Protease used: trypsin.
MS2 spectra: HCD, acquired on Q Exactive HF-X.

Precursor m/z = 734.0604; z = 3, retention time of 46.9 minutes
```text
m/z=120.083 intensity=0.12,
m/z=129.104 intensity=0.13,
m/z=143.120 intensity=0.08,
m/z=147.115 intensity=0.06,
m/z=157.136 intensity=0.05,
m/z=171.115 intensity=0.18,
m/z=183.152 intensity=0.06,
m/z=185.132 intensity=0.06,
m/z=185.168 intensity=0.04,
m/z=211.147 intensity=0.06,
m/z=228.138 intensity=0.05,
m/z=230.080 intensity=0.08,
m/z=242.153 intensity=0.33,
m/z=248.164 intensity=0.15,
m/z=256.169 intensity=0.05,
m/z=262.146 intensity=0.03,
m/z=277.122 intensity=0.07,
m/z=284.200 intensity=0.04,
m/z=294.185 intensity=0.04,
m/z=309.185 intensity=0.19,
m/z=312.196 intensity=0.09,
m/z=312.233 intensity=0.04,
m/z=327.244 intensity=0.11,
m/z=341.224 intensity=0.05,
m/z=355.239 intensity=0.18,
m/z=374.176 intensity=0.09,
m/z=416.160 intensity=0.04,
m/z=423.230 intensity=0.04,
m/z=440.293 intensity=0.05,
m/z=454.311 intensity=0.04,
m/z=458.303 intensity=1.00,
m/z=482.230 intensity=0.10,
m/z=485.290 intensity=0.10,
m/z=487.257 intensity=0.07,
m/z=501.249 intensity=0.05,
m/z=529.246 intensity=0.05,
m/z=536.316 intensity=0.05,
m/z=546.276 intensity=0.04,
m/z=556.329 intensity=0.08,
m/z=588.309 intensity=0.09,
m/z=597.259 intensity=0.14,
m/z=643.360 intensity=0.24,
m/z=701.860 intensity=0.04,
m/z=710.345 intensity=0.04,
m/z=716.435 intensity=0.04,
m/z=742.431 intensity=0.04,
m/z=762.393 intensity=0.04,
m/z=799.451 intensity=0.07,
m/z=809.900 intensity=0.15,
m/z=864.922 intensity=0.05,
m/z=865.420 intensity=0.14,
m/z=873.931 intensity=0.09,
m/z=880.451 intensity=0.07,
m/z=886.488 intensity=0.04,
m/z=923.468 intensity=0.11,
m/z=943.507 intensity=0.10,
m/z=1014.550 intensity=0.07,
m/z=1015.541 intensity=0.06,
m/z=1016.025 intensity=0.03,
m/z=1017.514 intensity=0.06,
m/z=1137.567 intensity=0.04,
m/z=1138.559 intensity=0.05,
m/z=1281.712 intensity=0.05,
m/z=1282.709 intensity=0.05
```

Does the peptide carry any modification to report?
Yes. Modification entry: deamidation on N17.

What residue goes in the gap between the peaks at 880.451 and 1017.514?
The two peaks differ by 137.063; this matches histidine (H), residue mass 137.059.

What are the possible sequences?
VAALVQSESGQIHGIIN(deam)GYDK
Confidence: 99%
Other possibilities: none

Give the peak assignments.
[(129.104, "y1-H2O"), (143.120, "a2"), (147.115, "y1"), (171.115, "b2"), (242.153, "b3"), (256.169, "int AAL"), (262.146, "y2"), (284.200, "int ALV"), (327.244, "a4"), (341.224, "int LVQ"), (355.239, "b4"), (454.311, "b5"), (482.230, "y4"), (597.259, "y5"), (701.860, "y13^2"), (710.345, "y6"), (809.900, "y15^2"), (864.922, "y16-H2O^2"), (865.420, "y16-NH3^2"), (873.931, "y16^2"), (880.451, "y8"), (923.468, "y17^2"), (1017.514, "y9")]

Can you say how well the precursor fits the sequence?
Compared with the calculated m/z (734.0463), the error amounts to +19.2 ppm.

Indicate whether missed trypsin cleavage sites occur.
The peptide contains none.

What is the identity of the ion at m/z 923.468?
m/z 923.468 corresponds to y17^2, i.e. the last 17 residues (VQSESGQIHGIINGYDK), charge 2+.

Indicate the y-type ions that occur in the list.
y1, y2, y4, y5, y6, y8, y9, y13, y15, y16 and y17.